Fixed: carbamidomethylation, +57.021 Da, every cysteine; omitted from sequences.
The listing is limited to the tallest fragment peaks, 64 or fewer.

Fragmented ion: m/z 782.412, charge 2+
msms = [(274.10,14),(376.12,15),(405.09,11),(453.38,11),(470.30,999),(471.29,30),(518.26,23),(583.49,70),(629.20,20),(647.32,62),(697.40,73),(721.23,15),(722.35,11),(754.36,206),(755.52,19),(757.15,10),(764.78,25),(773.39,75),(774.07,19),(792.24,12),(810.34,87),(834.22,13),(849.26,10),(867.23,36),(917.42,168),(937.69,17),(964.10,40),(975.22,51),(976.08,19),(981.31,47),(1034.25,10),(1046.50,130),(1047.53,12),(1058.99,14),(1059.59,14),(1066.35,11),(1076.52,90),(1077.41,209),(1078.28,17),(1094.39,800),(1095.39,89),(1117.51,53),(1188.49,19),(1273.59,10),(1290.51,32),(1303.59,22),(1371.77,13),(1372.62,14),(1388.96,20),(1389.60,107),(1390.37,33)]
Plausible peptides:
* FLDAAEYGNIPVVR (0.99)
Mods: none
Calculated monoisotopic mass: 1562.8093 Da
Explained intensity: 88%
Cleavages seen: 10 of 13
Measured neutral mass: 1562.809 Da
Interpreted peaks: 274.10 y2; 470.30 y4; 583.49 y5; 697.40 y6; 754.36 y7; 917.42 y8; 1046.50 y9; 1117.51 y10; 1303.59 y12; 518.26 b5; 647.32 b6; 810.34 b7; 867.23 b8; 981.31 b9; 1094.39 b10; 1290.51 b12; 1389.60 b13; 1076.52 b10-H2O; 1077.41 b10-NH3; 773.39 p-H2O(2+); 471.29 y4 M+1; 755.52 y7 M+1; 1047.53 y9 M+1; 1078.28 b10-NH3 M+1; 1095.39 b10 M+1

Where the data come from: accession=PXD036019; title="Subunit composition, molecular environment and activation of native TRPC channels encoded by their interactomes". The study's record names Mus musculus and Rattus norvegicus. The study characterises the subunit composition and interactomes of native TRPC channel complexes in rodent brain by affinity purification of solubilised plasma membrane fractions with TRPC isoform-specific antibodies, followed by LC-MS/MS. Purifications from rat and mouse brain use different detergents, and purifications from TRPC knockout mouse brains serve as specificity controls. Sample details: material: brain plasma membrane-enriched fraction; extract: solubilised in ComplexioLyte CL-91. enzyme=trypsin. MS2 resolution: low (0.5 m/z tolerance).